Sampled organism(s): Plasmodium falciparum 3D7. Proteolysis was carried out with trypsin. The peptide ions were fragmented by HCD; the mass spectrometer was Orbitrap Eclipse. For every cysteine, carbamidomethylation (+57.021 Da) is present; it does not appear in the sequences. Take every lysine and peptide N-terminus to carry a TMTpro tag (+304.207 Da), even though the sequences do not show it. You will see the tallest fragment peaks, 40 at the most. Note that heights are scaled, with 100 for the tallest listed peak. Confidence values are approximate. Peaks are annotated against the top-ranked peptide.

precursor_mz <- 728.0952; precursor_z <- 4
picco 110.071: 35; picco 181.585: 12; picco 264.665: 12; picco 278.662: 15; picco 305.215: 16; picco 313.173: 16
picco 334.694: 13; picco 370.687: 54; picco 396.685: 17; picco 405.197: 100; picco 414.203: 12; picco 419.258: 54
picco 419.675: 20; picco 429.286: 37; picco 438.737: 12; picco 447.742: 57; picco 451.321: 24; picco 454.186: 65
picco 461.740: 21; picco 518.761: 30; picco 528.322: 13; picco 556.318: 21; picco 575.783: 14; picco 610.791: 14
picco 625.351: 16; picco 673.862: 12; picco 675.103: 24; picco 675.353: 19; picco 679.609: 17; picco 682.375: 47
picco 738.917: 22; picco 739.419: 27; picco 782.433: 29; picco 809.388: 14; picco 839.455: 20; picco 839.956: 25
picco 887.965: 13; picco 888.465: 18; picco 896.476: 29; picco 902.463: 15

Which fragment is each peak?
m/z 451.321: y1+
m/z 429.286: y4++
m/z 625.351: y7++
m/z 682.375: y8++
m/z 738.917: y9++
m/z 782.433: y10++
m/z 839.455: y11++
m/z 896.476: y12++
m/z 419.258: b1+
m/z 556.318: b2+
m/z 278.662: b2++
m/z 419.675: b4++
m/z 673.862: y8-NH3++
m/z 887.965: y12-NH3++
m/z 313.173: b3-H3PO4++
m/z 370.687: b4-H3PO4++
m/z 454.186: b5-H3PO4++
m/z 528.322: a2+
m/z 110.071: immonium H
m/z 305.215: whole tag
m/z 739.419: y9++ 13C
m/z 839.956: y11++ 13C
m/z 888.465: y12-NH3++ 13C

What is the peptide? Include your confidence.
NHS(+79.97)DS(+79.97)INNSINYNDIHRK
Posterior probability: 98%

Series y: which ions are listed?
y1, y4, y7, y8, y9, y10, y11 and y12.